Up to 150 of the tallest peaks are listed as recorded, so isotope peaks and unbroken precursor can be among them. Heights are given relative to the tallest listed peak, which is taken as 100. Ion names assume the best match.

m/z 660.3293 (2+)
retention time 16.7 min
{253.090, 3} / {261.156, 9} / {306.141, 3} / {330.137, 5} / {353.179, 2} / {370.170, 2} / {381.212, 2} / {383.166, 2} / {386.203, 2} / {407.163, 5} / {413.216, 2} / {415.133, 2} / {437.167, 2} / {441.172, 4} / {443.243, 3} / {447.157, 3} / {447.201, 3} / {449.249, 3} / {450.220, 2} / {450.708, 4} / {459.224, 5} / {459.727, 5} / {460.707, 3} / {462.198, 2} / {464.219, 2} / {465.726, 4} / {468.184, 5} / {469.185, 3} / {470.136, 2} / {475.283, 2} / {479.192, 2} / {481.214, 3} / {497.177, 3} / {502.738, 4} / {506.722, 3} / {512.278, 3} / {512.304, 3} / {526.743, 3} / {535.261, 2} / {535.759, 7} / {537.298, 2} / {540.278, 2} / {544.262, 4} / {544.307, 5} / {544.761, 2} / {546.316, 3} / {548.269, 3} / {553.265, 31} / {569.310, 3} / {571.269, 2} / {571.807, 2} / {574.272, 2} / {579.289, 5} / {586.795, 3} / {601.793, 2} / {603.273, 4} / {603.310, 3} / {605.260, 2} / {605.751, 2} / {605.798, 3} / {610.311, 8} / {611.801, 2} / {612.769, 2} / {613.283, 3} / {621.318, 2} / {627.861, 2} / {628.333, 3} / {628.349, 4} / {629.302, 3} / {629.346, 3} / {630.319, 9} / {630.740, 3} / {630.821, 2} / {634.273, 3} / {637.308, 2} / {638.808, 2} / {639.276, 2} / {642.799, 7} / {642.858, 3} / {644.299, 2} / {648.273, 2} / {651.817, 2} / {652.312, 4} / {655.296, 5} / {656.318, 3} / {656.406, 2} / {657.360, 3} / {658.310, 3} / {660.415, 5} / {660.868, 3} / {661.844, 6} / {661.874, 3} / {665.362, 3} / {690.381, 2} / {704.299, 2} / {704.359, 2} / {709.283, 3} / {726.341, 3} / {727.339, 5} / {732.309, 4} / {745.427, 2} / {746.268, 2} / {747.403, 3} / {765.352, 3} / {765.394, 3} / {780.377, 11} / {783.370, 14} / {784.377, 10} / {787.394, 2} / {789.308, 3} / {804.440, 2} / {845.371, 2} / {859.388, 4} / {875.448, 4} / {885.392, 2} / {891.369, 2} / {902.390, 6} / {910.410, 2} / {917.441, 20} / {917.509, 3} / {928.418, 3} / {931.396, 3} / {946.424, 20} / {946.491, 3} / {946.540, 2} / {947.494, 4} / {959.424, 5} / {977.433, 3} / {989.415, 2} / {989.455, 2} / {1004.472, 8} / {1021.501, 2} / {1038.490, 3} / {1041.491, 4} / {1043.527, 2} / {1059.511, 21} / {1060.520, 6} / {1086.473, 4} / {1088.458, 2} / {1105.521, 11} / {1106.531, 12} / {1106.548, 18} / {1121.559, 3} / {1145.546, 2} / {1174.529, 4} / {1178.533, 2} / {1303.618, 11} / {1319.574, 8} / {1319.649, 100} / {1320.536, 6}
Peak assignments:
- y2, 261.156
- TSHD internal, 441.172
- y8-H2O 2+, 450.220
- y8-NH3 2+, 450.708
- y8 2+, 459.224
- y8 2+ isotope, 459.727
- y9 2+, 502.738
- a5, 512.278
- y4, 537.298
- b5, 540.278
- y10-H2O 2+, 544.262
- y10-H2O 2+ isotope, 544.761
- y10 2+, 553.265
- parent-NH3 2+, 651.817
- b6, 655.296
- y6, 665.362
- b7, 726.341
- b8-H2O, 765.352
- y7, 780.377
- b8, 783.370
- b8 isotope, 784.377
- y8, 917.441
- b9-H2O, 928.418
- b9, 946.424
- y9, 1004.472
- b10-H2O, 1041.491
- b10, 1059.511
- b10 isotope, 1060.520
- y10, 1105.521
- y10 isotope, 1106.531
- parent, 1319.649
Best candidate: TITSHDAGYINK, probability 99%
PTMs: none; Calculated mass: 1318.6517 Da; Share of listed intensity explained: 46%; Cleavages seen: 9 of 11; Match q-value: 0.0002; Source protein: Formate acetyltransferase 1 (pflB, P09373); Protein positions: 81-92; Organism: Escherichia coli; Cleavage: one end was not made by the enzyme; Order not fixed by the main ion series: T1-I2, N11-K12

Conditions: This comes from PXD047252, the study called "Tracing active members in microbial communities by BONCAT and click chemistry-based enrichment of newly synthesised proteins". The study covers Saccharomyces cerevisiae and Escherichia coli str. K-12 substr. W3110. Sample conditions: extract: newly synthesised protein eluate (amino acid-blocked streptavidin beads). The proteins were cleaved with trypsin. Recorded on Bruker Daltonics timsTOF series.